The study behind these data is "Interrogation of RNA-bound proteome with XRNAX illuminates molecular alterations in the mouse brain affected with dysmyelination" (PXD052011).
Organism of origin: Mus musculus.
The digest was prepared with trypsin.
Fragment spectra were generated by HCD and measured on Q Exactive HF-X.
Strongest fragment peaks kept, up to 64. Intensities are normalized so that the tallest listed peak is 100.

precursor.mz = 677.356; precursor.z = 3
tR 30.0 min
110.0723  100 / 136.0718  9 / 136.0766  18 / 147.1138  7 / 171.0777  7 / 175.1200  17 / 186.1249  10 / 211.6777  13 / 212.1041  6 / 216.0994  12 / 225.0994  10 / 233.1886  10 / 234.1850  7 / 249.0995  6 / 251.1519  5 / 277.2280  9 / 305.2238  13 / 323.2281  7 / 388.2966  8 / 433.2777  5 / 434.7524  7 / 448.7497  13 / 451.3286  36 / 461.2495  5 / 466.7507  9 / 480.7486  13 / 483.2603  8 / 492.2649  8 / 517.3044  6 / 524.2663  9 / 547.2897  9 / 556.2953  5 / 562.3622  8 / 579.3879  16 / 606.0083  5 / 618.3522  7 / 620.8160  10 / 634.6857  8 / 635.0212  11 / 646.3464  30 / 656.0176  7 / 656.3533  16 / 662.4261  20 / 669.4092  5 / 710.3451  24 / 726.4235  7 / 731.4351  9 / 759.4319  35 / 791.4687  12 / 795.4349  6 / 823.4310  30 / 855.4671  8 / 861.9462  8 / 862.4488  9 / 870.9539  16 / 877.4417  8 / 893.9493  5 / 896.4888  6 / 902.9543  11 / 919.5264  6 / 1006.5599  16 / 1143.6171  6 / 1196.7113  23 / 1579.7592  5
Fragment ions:
y1 +K[+304.2071] 451.3286
y2 +Q 579.3879
y3 +M[+15.9949] 726.4235
y4 +E 855.4671
y5²⁺ +Q 492.2649
b3 +[+304.2071]-M[+15.9949]EE 710.3451
b4 +L 823.4310
b5²⁺ +H 480.7486
b6²⁺ +S 524.2663
y2-NH3 562.3622
y3-CH4SO 662.4261
y4-CH4SO 791.4687
y5-CH4SO 919.5264
y5-H2O²⁺ 483.2603
y6-CH4SO 1006.5599
y7-CH4SO 1143.6171
b2-CH4SO 517.3044
b3-CH4SO 646.3464
b4-CH4SO 759.4319
b5-CH4SO 896.4888
a4 795.4349
precursor-CH4SO³⁺ 656.0176
immonium H 110.0723
precursor-CH4SO³⁺ isotope 656.3533
Top hit: [+304.2071]-M[+15.9949]EELHSQEM[+15.9949]QK[+304.2071] [confident]
Modified residues: a TMTpro tag on the N-terminus, oxidation on M1, oxidation on M9 and a TMTpro tag on K11 | Monoisotopic mass: 2029.0106 Da | Explained intensity: 54% | Backbone bonds with an ion: 8 of 10 | Neutral mass: 2029.046 Da | Order taken from the database: M1-E3